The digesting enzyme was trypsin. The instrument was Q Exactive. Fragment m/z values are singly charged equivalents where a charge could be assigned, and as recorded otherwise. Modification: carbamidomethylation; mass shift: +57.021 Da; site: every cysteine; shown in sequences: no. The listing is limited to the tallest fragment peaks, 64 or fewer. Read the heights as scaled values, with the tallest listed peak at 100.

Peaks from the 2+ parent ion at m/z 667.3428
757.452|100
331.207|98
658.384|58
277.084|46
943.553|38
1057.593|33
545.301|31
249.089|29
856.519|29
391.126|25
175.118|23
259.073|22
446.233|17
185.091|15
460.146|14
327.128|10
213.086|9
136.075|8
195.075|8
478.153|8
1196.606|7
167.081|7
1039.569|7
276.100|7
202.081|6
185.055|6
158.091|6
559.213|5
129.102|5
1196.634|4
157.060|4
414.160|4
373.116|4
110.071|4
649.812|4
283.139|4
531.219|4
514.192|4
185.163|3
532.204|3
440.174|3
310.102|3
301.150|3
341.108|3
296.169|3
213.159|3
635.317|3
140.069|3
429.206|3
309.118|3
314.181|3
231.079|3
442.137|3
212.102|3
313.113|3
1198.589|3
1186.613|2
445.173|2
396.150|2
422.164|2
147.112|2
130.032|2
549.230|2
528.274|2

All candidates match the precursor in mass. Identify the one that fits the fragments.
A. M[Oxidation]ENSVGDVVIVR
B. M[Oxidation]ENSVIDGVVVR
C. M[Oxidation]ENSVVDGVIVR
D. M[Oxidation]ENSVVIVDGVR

Select D (M[Oxidation]ENSVVIVDGVR).

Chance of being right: 99%
Marked peaks: {"y1+": 175.118, "y3+": 331.207, "y4+": 446.233, "y5+": 545.301, "y6+": 658.384, "y7+": 757.452, "y8+": 856.519, "y9+": 943.553, "y10+": 1057.593, "b2+": 277.084, "b3+": 391.126, "b4+": 478.153, "y1-NH3+": 158.091, "y3-NH3+": 314.181, "y4-NH3+": 429.206, "y5-NH3+": 528.274, "b2-CH4SO+": 213.086, "b2-H2O+": 259.073, "b3-CH4SO+": 327.128, "b3-H2O+": 373.116, "b4-CH4SO+": 414.160, "b4-H2O+": 460.146, "b5-H2O+": 559.213, "a2+": 249.089, "VI-CO internal": 185.163, "NS internal": 202.081, "VI internal": 213.159, "NSV-H2O internal": 283.139, "NSV internal": 301.150}